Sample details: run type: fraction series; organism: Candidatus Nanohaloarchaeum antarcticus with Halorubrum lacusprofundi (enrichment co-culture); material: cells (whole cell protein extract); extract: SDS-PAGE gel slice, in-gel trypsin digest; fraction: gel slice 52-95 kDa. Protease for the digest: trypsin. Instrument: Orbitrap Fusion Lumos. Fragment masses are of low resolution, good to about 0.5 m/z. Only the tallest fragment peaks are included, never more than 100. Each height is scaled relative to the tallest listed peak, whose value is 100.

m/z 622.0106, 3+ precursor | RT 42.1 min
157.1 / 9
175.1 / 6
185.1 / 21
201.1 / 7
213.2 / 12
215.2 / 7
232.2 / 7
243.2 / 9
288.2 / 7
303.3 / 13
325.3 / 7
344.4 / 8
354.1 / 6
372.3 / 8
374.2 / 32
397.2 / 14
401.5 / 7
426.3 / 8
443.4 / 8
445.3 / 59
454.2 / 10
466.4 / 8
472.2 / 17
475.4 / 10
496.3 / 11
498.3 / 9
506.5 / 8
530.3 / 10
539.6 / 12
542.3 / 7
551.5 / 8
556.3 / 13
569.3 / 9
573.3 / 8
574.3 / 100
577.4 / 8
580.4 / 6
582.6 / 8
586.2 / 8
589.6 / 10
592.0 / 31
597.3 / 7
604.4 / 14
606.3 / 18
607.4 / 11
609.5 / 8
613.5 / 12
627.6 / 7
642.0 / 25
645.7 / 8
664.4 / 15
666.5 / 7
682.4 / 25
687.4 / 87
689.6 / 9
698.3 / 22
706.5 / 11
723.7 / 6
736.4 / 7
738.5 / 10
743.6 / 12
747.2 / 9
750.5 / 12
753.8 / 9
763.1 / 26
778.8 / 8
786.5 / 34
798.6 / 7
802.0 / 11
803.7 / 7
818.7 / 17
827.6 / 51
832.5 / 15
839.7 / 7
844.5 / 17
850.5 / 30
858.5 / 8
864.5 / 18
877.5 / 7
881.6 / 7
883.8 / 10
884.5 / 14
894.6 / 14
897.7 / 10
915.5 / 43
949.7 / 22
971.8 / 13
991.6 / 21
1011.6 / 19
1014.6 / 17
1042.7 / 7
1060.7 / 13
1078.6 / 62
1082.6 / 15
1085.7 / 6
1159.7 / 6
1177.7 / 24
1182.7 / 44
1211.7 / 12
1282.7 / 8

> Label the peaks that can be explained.
y1 +R = 175.1 | y2 +G = 232.2 | y3 +A = 303.3 | y4 +A = 374.2 | y5 +A = 445.3 | y6 +E = 574.3 | y7 +L = 687.4 | y7++ = 344.4 | y8 +V = 786.5 | y9 +E = 915.5 | y10 +V = 1014.6 | y11 +A = 1085.7 | y12 +P = 1182.7 | y12++ = 592.0 | b2 +AL = 185.1 | b5 +TGE = 472.2 | b6 +P = 569.3 | b7 +L = 682.4 | b9 +PA = 850.5 | b10 +V = 949.7 | b10++ = 475.4 | b11 +E = 1078.6 | b12 +V = 1177.7 | b12++ = 589.6 | y2-NH3 = 215.2 | b4-H2O = 325.3 | b5-H2O = 454.2 | b7-H2O = 664.4 | b10-H2O++ = 466.4 | b12-H2O = 1159.7 | b12-H2O++ = 580.4 | a2 or y1-H2O = 157.1

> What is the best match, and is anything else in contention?
#1 ALTGEPLPAVEVLEAAAGR: near certain, 99%

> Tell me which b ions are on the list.
b2, b5, b6, b7, b9, b10, b11 and b12.